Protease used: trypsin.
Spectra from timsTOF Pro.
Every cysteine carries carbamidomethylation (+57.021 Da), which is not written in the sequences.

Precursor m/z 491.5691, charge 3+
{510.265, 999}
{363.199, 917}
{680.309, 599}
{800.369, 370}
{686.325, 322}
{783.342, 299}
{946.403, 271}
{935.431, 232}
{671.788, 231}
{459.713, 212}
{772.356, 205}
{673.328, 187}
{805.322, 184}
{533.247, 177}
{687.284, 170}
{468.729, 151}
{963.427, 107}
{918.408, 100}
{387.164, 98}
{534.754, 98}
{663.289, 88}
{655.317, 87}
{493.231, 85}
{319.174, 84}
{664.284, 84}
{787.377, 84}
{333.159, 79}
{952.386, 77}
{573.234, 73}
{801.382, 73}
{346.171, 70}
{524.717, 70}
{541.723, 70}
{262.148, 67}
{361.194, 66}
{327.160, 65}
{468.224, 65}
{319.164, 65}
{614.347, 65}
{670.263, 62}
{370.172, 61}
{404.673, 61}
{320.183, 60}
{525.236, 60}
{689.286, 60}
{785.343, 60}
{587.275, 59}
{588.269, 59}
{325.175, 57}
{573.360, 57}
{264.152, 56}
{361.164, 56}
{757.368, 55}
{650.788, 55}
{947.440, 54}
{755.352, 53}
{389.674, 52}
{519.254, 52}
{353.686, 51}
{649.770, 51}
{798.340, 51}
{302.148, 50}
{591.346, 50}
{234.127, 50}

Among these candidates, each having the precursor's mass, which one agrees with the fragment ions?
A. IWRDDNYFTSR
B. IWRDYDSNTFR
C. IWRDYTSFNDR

Candidate A: IWRDDNYFTSR. Compare the matched b and y ions: 10 for A, 3 for B and 3 for C.

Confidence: confident, 99%
Fragment matches: y4 510.265 | y3 363.199 | y10²⁺ 680.309 | b6 800.369 | b5 686.325 | b6-NH3 783.342 | b7-NH3 946.403 | a7 935.431 | y10-NH3²⁺ 671.788 | y5 673.328 | b7 963.427 | internal RDD 387.164 | y5-H2O 655.317 | y4-NH3 493.231 | y6 787.377 | y3-NH3 346.171 | y2 262.148 | y9²⁺ 587.275